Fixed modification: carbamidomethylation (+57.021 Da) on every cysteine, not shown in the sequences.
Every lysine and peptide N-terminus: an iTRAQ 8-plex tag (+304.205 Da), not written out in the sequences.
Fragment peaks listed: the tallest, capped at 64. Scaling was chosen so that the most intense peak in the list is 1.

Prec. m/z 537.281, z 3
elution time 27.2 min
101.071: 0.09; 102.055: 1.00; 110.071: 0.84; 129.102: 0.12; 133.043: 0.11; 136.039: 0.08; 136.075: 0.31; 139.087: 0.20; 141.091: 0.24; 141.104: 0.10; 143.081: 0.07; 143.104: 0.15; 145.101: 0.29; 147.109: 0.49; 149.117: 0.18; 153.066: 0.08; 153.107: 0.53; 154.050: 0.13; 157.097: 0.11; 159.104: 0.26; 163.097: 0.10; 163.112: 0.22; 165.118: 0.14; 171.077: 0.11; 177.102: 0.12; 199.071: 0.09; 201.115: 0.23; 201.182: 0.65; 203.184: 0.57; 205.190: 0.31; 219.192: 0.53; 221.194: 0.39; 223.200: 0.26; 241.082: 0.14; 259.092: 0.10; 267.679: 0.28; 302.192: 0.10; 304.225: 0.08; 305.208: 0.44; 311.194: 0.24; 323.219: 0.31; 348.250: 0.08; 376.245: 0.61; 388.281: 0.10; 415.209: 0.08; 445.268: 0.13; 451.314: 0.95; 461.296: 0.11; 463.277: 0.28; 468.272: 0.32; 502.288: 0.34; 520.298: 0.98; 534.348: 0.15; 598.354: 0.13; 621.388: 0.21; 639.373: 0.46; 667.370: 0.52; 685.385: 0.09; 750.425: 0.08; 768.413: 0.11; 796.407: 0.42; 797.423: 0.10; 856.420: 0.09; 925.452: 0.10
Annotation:
451.314	y1 +K
598.354	y2 +M[+15.9949]
685.385	y3 +S
376.245	b1 +A
463.277	b2 +S
520.298	b3 +G
667.370	b4 +F
796.407	b5 +E
925.452	b6 +E
534.348	y2-CH4SO
750.425	y4-CH4SO
445.268	b2-H2O
502.288	b3-H2O
348.250	a1
639.373	a4
768.413	a5
102.055	imm(E)
305.208	whole tag
Peptide call: ASGFEESM[+15.9949]K
Probability: 99%
Alternative assignments: none
Modifications: oxidation on M8
Elemental formula: C55[13C]14H112N16[15N]2O23S
Calculated monoisotopic mass: 1608.8279 Da
Intensity explained: 40%
Cleavages seen: 8 of 8
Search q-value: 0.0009
Measured neutral mass: 1608.821 Da
Order not fixed by the main ion series: none

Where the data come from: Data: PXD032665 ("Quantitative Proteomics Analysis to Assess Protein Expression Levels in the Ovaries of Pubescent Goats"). Material from Capra hircus was analysed. Sample details: strain: Anhui white goat; material: ovary; itraq mix: prepubertal and pubertal ovaries. The proteins underwent trypsin digestion. Note that the instrument was Q Exactive HF.